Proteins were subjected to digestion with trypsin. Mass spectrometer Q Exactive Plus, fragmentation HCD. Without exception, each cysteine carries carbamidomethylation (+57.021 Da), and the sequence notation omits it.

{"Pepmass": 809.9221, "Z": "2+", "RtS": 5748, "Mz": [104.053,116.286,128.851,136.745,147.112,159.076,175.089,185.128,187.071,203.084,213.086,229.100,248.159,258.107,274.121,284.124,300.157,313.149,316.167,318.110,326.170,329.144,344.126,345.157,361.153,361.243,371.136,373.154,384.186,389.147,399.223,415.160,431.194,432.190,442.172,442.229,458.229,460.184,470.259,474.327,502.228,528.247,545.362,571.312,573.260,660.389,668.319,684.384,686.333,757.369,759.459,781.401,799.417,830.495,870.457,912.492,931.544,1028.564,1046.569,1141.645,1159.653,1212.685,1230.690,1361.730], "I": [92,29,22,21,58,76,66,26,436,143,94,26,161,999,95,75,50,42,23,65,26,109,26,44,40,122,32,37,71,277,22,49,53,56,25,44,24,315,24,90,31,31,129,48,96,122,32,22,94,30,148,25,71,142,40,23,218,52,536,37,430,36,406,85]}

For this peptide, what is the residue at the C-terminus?
It is lysine (K).

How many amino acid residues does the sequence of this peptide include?
Peptide length = 16 residues.

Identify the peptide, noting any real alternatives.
{"DAAMALDTAVDALITK": 0.99}

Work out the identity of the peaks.
104.053	Imm-M
147.112	y1
159.076	a2
175.089	internal-AM-CO
185.128	internal-AL
187.071	b2
203.084	internal-AM
248.159	y2
258.107	b3
274.121	internal-AAM
300.157	internal-ALD
316.167	internal-MAL
345.157	internal-AAMA
361.153	a4
361.243	y3
371.136	b4-H2O
389.147	b4
399.223	internal-VDAL
431.194	internal-MALD
432.190	a5
442.172	b5-H2O
460.184	b5
474.327	y4
545.362	y5
660.389	y6
759.459	y7
830.495	y8
931.544	y9
1028.564	y10-H2O
1046.569	y10
1141.645	y11-H2O
1159.653	y11
1212.685	y12-H2O
1230.690	y12
1361.730	y13

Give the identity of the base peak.
Ion: b3. m/z: 258.107. Corresponds to the first 3 residues (DAA), charge 1+.

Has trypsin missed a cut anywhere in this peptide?
The peptide contains none.

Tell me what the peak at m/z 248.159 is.
The ion observed at m/z 248.159 is y2. It represents the last 2 residues (TK), charge 1+.